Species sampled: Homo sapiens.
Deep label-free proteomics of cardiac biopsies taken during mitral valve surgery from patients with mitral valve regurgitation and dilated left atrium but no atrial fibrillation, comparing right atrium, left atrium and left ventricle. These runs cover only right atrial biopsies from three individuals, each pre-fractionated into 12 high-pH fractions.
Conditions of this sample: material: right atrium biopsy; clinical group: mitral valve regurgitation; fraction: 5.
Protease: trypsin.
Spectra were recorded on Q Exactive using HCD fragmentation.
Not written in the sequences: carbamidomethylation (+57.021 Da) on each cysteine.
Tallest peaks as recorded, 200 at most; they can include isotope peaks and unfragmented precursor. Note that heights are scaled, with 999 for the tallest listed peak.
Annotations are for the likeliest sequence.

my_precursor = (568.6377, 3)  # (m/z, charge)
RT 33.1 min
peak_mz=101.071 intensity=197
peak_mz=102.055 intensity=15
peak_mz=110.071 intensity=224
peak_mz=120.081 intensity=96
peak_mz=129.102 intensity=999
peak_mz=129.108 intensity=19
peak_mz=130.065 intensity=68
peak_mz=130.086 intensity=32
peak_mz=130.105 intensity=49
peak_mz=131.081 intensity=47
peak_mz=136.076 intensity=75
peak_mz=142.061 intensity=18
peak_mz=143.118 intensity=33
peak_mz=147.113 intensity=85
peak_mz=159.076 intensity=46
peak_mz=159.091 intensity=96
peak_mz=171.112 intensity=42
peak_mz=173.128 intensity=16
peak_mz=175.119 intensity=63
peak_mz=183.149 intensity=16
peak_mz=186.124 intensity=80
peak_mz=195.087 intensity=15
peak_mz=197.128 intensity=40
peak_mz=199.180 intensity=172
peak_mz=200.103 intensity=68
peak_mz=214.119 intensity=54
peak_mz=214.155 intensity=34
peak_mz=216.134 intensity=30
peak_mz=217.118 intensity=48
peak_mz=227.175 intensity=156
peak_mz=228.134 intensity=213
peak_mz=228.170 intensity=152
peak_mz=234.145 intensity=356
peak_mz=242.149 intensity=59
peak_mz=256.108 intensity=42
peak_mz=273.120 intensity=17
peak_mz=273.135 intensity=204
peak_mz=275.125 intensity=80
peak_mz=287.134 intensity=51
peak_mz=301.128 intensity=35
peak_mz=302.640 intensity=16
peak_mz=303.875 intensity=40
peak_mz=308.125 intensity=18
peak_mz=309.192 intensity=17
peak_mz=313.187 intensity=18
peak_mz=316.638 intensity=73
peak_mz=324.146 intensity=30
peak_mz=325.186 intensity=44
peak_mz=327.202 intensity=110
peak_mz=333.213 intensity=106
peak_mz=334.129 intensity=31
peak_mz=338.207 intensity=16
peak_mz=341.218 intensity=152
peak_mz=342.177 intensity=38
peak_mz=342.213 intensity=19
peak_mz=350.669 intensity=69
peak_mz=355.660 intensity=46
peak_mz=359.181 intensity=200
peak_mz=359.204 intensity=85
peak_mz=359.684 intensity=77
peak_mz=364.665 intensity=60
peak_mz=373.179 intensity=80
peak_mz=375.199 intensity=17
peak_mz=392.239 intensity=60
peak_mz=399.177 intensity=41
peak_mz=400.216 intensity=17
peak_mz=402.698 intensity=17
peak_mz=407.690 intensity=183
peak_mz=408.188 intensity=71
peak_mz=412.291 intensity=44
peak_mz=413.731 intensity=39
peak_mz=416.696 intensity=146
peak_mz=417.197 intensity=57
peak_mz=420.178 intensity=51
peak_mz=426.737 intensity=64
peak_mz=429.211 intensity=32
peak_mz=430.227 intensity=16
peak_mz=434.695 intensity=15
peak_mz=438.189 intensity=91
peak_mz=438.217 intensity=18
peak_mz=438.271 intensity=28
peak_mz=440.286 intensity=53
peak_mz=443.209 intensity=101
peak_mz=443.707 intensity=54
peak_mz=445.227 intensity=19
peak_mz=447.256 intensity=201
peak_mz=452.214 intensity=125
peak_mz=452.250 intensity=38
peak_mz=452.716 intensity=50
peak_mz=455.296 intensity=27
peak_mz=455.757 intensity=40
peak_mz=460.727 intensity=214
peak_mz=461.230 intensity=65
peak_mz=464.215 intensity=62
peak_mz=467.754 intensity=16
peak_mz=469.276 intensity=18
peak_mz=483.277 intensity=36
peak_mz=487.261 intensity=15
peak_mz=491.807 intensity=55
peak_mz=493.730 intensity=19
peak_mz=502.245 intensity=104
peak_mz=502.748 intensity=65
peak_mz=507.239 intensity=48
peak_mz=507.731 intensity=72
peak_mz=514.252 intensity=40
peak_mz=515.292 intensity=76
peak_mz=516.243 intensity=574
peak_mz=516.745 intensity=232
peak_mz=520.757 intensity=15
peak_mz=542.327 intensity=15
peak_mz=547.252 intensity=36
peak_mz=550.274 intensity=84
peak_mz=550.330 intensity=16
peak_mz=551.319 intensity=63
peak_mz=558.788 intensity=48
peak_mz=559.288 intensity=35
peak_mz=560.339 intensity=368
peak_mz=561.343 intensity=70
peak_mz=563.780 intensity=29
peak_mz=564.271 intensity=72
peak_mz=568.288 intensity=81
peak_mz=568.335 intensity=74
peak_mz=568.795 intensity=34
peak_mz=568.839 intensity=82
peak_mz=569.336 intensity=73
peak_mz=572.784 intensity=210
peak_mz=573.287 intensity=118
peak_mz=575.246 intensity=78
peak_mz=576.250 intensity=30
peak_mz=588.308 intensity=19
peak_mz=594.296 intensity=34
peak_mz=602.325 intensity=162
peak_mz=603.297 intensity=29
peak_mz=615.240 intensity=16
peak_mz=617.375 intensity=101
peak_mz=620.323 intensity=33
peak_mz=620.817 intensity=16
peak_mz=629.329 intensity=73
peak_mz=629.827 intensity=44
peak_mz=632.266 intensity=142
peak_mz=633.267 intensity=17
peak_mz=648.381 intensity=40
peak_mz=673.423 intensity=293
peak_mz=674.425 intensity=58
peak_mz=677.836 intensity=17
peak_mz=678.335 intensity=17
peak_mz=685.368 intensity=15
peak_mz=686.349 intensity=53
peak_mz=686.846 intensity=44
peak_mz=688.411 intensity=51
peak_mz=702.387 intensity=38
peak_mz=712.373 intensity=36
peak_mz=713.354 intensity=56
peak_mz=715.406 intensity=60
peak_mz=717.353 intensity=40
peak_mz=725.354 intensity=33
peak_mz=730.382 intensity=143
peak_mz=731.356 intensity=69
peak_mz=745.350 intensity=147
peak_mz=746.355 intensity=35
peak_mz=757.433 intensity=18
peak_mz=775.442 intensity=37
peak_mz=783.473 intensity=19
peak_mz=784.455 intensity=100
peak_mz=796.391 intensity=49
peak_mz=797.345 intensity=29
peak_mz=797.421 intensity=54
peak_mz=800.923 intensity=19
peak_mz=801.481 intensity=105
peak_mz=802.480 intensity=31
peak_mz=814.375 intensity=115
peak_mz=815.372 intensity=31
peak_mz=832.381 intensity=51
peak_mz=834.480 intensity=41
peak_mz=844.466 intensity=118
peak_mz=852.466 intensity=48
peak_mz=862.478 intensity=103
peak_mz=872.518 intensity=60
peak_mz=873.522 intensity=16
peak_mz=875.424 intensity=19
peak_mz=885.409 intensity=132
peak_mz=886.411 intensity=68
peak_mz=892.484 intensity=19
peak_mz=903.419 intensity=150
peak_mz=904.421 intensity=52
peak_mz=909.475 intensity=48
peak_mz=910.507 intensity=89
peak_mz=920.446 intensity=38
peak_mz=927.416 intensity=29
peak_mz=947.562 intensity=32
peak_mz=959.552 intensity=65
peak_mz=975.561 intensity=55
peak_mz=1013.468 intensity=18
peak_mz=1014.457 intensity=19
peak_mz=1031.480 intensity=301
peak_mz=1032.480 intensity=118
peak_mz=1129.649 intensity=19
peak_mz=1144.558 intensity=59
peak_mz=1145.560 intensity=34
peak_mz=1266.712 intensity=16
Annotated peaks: 234.145 y2; 333.213 y3; 447.256 y4; 560.339 y5; 673.423 y6; 801.481 y7; 872.518 y8; 959.552 y9; 1129.649 y11; 1266.712 y12; 702.387 y13^2; 301.128 b2; 438.189 b3; 575.246 b4; 632.266 b5; 316.638 b5^2; 745.350 b6; 373.179 b6^2; 832.381 b7; 416.696 b7^2; 903.419 b8; 452.214 b8^2; 1031.480 b9; 516.243 b9^2; 1144.558 b10; 572.784 b10^2; 629.329 b11^2; 686.349 b12^2; 216.134 y2-H2O; 217.118 y2-NH3; 430.227 y4-NH3; 542.327 y5-H2O; 783.473 y7-H2O; 784.455 y7-NH3; 392.239 y7-H2O^2; 420.178 b3-H2O; 615.240 b5-NH3; 308.125 b5-NH3^2; 364.665 b6-NH3^2; 814.375 b7-H2O; 407.690 b7-H2O^2; 885.409 b8-H2O; 443.209 b8-H2O^2; 1013.468 b9-H2O; 1014.457 b9-NH3; 507.239 b9-H2O^2; 507.731 b9-NH3^2; 563.780 b10-H2O^2; 564.271 b10-NH3^2; 620.323 b11-H2O^2; 677.836 b12-NH3^2; 273.135 a2; 547.252 a4; 717.353 a6; 875.424 a8; 131.081 internal SA-CO; 143.118 internal GL-CO; 159.076 internal SA; 171.112 internal GL; 186.124 internal NV-CO; 195.087 internal HG; 199.180 internal IL-CO; 200.103 internal AQ; 214.119 internal NV; 214.155 internal QI-CO; 227.175 internal IL; 228.134 internal LN; 228.170 internal VK; 242.149 internal QI; 275.125 internal HH; 287.134 internal SAQ; 313.187 internal AQI; 324.146 internal WH; 327.202 internal LNV; 341.218 internal ILN; 342.213 internal NVK; 400.216 internal LSAQ; 440.286 internal ILNV; 445.227 internal HHGL; 455.296 internal LNVK; 469.276 internal QILN; 101.071 Q immonium; 110.071 H immonium; 159.091 W immonium; 417.197 b7^2 iso1; 443.707 b8-H2O^2 iso1; 452.716 b8^2 iso1; 516.745 b9^2 iso1; 561.343 y5 iso1; 573.287 b10^2 iso1; 576.250 b4 iso1; 629.827 b11^2 iso1; 633.267 b5 iso1; 674.425 y6 iso1; 678.335 b12-NH3^2 iso1; 686.846 b12^2 iso1; 746.355 b6 iso1; 802.480 y7 iso1; 815.372 b7-H2O iso1; 873.522 y8 iso1; 886.411 b8-H2O iso1; 904.421 b8 iso1; 1032.480 b9 iso1; 1145.560 b10 iso1
Match: NWHHGLSAQILNVKS, 99%
From protein: Isoform 4 of LIM domain-binding protein 3 (LDB3, O75112-4)
Taxon: Homo sapiens
Precursor neutral mass: 1702.891 Da
Stretches of unproven order: N1-W2, K14-S15